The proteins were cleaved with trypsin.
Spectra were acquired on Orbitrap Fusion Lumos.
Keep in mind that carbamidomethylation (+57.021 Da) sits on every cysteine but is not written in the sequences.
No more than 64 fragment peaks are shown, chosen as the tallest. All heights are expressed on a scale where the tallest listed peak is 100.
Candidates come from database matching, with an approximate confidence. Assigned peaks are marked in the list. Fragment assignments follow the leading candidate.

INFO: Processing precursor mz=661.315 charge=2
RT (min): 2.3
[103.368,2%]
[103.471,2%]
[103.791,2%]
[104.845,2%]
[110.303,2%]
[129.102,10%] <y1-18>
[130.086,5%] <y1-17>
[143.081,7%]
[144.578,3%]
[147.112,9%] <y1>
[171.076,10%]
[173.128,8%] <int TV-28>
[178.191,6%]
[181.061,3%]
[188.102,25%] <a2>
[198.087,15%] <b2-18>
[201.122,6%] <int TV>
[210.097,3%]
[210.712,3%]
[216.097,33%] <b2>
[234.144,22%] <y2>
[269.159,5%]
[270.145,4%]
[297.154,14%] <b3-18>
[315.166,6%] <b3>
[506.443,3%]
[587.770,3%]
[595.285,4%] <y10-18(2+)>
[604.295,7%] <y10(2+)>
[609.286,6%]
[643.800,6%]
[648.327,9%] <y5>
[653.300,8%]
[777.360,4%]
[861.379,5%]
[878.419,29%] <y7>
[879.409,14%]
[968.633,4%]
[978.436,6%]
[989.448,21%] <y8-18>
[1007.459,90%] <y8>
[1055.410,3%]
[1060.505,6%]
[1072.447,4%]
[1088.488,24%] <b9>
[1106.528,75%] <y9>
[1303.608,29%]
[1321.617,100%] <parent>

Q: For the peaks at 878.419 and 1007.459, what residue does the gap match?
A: The distance between the peaks is 129.040, which fits the residue mass of glutamate (E), 129.043.

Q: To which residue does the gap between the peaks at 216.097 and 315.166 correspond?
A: Peak-to-peak difference 99.069; matches valine (V), residue mass 99.068.

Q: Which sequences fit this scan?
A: NTVETEREESK
Confidence: 99%

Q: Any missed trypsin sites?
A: 1, namely after R7.

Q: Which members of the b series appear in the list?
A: b2, b3 and b9.